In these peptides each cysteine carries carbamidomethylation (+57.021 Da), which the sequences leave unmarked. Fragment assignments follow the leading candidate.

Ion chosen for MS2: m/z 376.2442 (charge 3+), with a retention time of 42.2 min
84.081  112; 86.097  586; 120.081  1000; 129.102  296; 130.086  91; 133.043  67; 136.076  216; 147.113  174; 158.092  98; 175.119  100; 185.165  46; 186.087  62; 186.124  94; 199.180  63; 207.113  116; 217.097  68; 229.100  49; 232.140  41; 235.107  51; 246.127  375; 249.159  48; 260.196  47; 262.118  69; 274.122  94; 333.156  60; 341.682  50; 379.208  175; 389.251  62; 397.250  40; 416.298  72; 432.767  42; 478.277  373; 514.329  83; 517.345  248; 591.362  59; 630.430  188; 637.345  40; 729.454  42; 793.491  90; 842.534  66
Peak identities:
| m/z | ion |
|---|---|
| 84.081 | Imm-K-NH3 |
| 86.097 | Imm-L/I |
| 129.102 | a2 |
| 130.086 | y1-NH3 |
| 147.113 | y1 |
| 260.196 | y2 |
| 514.329 | y9 2+ |
| 729.454 | y6 |
| 842.534 | y7 |
Match: VGKINEILIK
Match probability: 0.99
Molecular formula: C52H95N13O14
Error: -1.2 ppm
Matched intensity: 26%
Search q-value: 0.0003
Protein: leucine--tRNA ligase (A0A7M7Q8K4)
Species: Nasonia vitripennis
Measured neutral mass: 1125.711 Da
Likely interfering peptide: FNAYITLRK (3+, m/z 375.88): b2 262.118, b3 333.156, y3 416.298, y4 517.345, y5 630.430, y6 793.491

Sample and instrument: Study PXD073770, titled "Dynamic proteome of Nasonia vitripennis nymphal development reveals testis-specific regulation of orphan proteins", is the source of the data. The sample was prepared from Nasonia vitripennis. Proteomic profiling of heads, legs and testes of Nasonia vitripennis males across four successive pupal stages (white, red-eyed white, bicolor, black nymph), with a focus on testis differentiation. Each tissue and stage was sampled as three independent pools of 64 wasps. enzyme=trypsin. Instrument = Q Exactive HF.